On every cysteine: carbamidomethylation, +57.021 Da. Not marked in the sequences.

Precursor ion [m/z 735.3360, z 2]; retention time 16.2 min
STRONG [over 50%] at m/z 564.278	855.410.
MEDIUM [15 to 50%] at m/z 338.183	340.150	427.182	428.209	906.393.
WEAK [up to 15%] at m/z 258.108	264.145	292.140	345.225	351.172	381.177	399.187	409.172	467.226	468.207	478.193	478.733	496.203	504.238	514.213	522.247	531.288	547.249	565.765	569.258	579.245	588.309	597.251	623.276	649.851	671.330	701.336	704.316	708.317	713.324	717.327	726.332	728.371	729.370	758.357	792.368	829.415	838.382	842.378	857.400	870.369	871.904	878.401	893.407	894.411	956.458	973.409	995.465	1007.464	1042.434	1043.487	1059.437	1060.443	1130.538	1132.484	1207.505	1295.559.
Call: [Gln->pyro-Glu]-QLDSSTPGHPEYR (prob. 0.99)
Modified residues: cyclisation to pyroglutamate on the N-terminus; Share of listed intensity explained: 80%; Cleavages seen: 11 of 12; Source protein: Transketolase (tkt, Q1CVV7); Measured neutral mass: 1468.657 Da
Explained peaks: 855.410 is y7, 564.278 is y4, 428.209 is y7(2+), 427.182 is b4, 906.393 is b9, 340.150 is b3, 338.183 is y2, 956.458 is y8, 878.401 is a9, 565.765 is y10(2+), 597.251 is b6-H2O, 478.733 is y8(2+), 758.357 is y6, 399.187 is a4, 726.332 is p-H2O(2+), 701.336 is y5, 1043.487 is y9, 496.203 is b5-H2O, 409.172 is b4-H2O, 292.140 is PGH internal, 1132.484 is b11, 623.276 is y11(2+), 467.226 is y3, 838.382 is y7-NH3, 522.247 is y9(2+), 1295.559 is b12, 547.249 is y4-NH3, 514.213 is b5
Likely interfering peptide: LYQEHGEDSFTTGM[Oxidation]GGEAVR (3+, m/z 733.99): 345.225 is y3, 531.288 is y5, 588.309 is y6, 792.368 is y8, 1059.437 is b9

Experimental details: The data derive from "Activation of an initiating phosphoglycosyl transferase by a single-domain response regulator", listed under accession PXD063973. Species sampled: Myxococcus xanthus DK 1622. The sample: strain: DK1622 background; material: cells. Cleavage enzyme: trypsin. The instrument was Orbitrap Exploris 480, and the fragmentation method was HCD.